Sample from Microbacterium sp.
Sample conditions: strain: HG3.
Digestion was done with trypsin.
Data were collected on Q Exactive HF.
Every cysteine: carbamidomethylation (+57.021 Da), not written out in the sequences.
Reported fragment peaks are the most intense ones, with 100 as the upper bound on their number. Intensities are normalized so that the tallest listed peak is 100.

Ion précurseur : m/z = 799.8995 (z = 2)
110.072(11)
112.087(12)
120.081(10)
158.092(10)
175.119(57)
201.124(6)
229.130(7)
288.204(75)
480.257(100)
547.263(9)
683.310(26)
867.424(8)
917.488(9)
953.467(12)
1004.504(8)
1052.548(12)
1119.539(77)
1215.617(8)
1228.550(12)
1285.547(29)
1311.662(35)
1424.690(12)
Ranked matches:
#1 RFNEVTAVSDFSAR | strong
Molecular formula: C69H107N21O23
Calculated mass: 1597.7849 Da
Precursor error: -0.3 ppm
Matched intensity: 62%
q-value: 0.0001
Precursor neutral mass: 1597.784 Da
Fragment assignments: 112.087 = R-NH3 immonium, 120.081 = F immonium, 158.092 = y1-NH3, 175.119 = y1, 201.124 = internal VT, 229.130 = y2-NH3, 480.257 = y4, 547.263 = b4, 917.488 = b8, 953.467 = y9, 1004.504 = b9, 1052.548 = y10, 1119.539 = b10, 1424.690 = b13